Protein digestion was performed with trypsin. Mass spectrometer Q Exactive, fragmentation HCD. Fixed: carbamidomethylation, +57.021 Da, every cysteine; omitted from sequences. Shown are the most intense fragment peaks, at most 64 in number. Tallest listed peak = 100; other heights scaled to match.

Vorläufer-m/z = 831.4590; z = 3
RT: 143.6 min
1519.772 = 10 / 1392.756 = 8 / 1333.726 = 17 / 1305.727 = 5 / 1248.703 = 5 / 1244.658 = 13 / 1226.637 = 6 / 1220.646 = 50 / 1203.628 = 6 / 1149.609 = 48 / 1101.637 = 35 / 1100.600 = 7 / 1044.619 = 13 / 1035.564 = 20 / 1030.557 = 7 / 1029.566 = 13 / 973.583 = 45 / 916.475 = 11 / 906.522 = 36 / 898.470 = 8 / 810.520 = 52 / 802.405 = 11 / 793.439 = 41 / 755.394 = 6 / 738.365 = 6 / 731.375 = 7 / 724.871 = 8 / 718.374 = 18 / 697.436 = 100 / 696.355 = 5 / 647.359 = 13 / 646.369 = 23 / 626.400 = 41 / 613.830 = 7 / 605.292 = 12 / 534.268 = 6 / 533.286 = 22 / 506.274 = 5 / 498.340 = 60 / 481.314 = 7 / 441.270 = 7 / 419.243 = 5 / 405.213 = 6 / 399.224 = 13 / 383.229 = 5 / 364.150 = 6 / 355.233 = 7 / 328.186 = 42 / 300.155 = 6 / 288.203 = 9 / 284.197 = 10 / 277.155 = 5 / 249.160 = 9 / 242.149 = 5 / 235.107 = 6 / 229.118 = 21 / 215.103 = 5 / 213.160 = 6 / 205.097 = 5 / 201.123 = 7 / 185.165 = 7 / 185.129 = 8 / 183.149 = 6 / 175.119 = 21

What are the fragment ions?
- y(1), 175.12
- y(2), 288.20
- y(4), 498.34
- y(5), 626.40
- y(6), 697.44
- y(7), 810.52
- y(8), 973.58
- y(9), 1044.62
- y(10), 1101.64
- y(11), 1248.70
- y(12), 1305.73
- y(13), 1392.76
- b(3), 284.20
- b(4), 355.23
- b(7), 718.37
- b(9), 916.48
- b(10), 1029.57
- b(11), 1100.60
- b(13), 1244.66
- b(16), 1519.77
- y(4)-NH3, 481.31
- b(9)-H2O, 898.47
- b(13)-H2O, 1226.64
- internal-IA, 185.13
- internal-GF, 205.10
- internal-AY, 235.11
- internal-GIA, 242.15
- internal-YL-CO, 249.16
- internal-YL, 277.16
- internal-AYE, 364.15
- internal-APTL, 383.23
- internal-GIAY, 405.21

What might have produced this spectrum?
IGIAYEAPTLASGFGAYLAQPLLR
Reliability: 99%

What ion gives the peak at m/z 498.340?
That peak, m/z 498.340, is y(4): the last 4 residues (PLLR), charge 1+.

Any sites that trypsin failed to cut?
Count: 0.